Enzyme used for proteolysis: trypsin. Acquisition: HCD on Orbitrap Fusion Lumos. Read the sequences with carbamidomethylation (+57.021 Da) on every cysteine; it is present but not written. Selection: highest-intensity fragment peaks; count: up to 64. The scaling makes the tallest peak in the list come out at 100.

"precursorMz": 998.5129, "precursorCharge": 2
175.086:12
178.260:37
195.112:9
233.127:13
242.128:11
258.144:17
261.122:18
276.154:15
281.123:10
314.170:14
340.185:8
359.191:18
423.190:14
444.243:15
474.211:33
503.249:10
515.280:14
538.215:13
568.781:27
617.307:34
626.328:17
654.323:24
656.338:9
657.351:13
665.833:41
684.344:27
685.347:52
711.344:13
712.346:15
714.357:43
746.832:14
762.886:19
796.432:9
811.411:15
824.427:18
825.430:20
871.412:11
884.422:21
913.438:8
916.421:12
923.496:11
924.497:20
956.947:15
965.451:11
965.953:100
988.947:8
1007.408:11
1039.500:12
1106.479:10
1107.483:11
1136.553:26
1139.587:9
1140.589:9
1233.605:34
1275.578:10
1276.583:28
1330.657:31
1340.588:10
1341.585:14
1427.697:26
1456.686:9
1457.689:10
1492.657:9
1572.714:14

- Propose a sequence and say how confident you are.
  VFQPPPPPPPAPSGDAPAEK
Estimated confidence: very strong

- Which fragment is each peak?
  258.144 = y2-H2O, 276.154 = y2, 444.243 = y4, 515.280 = y5, 568.781 = y12++, 617.307 = y13++, 665.833 = y14++, 714.357 = y15++, 762.886 = y16++, 811.411 = y17++, 871.412 = y9, 1039.500 = y11, 1136.553 = y12, 1233.605 = y13, 1330.657 = y14

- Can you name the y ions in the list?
  y2, y4, y5, y9, y11, y12, y13, y14, y15, y16 and y17.

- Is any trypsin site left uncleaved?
  There are none.

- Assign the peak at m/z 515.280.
  The peak at m/z 515.280 is assigned to y5, which represents the last 5 residues (APAEK), charge 1+.